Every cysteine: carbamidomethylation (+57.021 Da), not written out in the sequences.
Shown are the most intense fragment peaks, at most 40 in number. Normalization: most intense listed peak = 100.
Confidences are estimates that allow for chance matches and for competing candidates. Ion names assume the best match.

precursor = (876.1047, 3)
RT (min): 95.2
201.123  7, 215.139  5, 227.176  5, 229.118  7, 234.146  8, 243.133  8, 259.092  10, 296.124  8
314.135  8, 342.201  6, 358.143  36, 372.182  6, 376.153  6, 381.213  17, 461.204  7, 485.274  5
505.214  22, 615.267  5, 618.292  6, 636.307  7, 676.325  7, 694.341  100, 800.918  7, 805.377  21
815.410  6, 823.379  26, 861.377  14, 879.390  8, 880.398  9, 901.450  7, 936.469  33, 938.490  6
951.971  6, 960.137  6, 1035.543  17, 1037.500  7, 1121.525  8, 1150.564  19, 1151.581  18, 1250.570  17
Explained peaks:
m/z 201.123: a2
m/z 215.139: EL-CO internal
m/z 227.176: IL internal
m/z 229.118: b2
m/z 234.146: y2
m/z 243.133: EL internal
m/z 259.092: EE internal
m/z 296.124: EPS-H2O internal
m/z 314.135: EPS internal
m/z 342.201: ILD internal
m/z 358.143: b3-H2O
m/z 376.153: b3
m/z 381.213: y3
m/z 461.204: PSEF internal
m/z 505.214: b4-H2O
m/z 618.292: b5-H2O
m/z 636.307: b5
m/z 676.325: y6-H2O
m/z 694.341: y6
m/z 805.377: y7-H2O
m/z 823.379: y7
m/z 861.377: b7-H2O
m/z 879.390: b7
m/z 880.398: b7 M+1
m/z 936.469: y8
m/z 1035.543: y9
m/z 1121.525: b9
m/z 1150.564: y10
m/z 1250.570: b10
Interpretation: EVM[+15.9949]FLNELEEILDVIEPSEFSK
Assignment confidence: 99%
Modifications: oxidation on M3; Chemical formula: C118H184N24O41S; Matched intensity: 85%; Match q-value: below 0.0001; Protein match: Serine/threonine-protein phosphatase 2A 56 kDa regulatory subunit (Ppp2r5d, Q7TNL5); Residues whose order the peaks leave open: E1-V2, F4-L5, N6-E7, L8-E9, P17-E19, S21-K22

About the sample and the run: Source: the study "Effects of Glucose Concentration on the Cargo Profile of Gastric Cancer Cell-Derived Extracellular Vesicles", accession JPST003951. The analysed material came from Mus musculus. Conditions of this sample: strain: GAN-KP gastric cancer cells; material: extracellular vesicles from conditioned medium. The proteins had been digested by trypsin. The experiment used Q Exactive as its mass spectrometer.